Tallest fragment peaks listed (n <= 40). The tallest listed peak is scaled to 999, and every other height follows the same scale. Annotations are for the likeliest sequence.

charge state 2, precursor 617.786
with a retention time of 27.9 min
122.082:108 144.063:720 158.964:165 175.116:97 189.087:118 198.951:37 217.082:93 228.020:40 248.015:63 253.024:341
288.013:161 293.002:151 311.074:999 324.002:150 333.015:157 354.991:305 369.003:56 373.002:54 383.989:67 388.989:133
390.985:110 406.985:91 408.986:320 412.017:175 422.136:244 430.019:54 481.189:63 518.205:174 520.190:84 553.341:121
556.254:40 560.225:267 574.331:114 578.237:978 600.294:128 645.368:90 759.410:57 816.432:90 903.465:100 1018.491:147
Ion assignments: 574.331 = y6, 645.368 = y7, 759.410 = y8, 816.432 = y9, 903.465 = y10, 1018.491 = y11, 217.082 = b2, 189.087 = a2
Proposed peptide: SEDSGNASVAAAR - good, 90%
Elemental formula: C47H79N17O22 | Calculated mass: 1233.5586 Da | Cleavages seen: 6 of 12 | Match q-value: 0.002

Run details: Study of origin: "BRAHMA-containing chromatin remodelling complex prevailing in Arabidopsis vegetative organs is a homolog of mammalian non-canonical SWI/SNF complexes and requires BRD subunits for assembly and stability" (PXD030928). Species: Arabidopsis thaliana. Conditions of this sample: strain: Col-0; extract: GFP-Trap immunoprecipitate, on-bead tryptic digest. Protein digestion was performed with trypsin. Recorded on Orbitrap Exploris 480.